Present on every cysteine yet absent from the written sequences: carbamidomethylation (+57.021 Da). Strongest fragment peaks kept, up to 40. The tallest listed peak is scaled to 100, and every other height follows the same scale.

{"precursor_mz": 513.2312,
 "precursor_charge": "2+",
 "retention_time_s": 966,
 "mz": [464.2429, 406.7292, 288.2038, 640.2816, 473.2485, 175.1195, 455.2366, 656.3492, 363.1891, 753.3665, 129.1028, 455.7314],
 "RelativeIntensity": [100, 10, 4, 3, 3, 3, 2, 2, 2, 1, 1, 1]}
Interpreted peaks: 175.1195 [y_1 +R] | 288.2038 [y_2 +L] | 640.2816 [y_6] | 656.3492 [y_8-H3PO4] | 406.7292 [y_9-H3PO4^2] | 753.3665 [b_9-H3PO4] | 464.2429 [p-H3PO4^2]
Top candidate: DRGGAGGS(ph)LR
Assignment confidence: 0.99
PTMs: phosphorylation on S8
Theoretical neutral mass: 1024.4451 Da
Matched intensity: 92%
Protein: Probable proton-coupled zinc antiporter SLC30A3 (SLC30A3, Q99726)
Observed mass: 1024.448 Da
Residues whose order the peaks leave open: D1-G4, A5-S8

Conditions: Sample species: Homo sapiens. Digested with trypsin. Precursors were fragmented using HCD; instrument: Q Exactive HF.